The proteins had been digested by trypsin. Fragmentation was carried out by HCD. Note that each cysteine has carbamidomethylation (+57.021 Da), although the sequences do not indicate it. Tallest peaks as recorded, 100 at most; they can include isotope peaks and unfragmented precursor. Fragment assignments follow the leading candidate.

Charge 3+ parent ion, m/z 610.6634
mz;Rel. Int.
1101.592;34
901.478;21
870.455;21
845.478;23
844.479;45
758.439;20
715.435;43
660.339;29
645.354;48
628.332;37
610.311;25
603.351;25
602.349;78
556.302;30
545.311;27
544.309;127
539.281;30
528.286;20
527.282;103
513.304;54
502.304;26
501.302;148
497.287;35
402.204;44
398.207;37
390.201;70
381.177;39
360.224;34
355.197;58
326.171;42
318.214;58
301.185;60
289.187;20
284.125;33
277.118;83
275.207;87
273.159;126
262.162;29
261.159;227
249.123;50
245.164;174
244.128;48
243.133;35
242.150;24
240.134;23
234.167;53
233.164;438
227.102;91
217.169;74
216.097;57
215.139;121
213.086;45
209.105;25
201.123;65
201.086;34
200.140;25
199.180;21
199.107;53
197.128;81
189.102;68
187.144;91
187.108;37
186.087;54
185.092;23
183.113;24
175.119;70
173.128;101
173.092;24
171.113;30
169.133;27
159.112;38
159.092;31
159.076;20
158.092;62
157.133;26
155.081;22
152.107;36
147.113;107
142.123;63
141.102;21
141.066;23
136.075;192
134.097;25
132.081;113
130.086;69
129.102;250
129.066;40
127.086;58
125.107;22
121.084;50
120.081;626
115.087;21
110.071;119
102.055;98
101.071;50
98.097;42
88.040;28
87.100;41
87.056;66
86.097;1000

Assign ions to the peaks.
y1 at 147.113, y3 at 289.187, y4 at 360.224, y5 at 497.287, y6 at 660.339, y8 at 901.478, y10 at 1101.592, y15^3 at 539.281, b2 at 215.139, y1-H2O at 129.102, y1-NH3 at 130.086, y2-H2O at 200.140, y2-NH3 at 201.123, b2-H2O at 197.128, a2 at 187.144, a3 at 301.185, imm L/I at 86.097, imm N at 87.056, imm Q at 101.071, imm E at 102.055, imm H at 110.071, imm Y at 136.075, imm L/I M+1 at 87.100

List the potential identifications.
1. LTNAETVSLLQYHAAAK, probability 0.99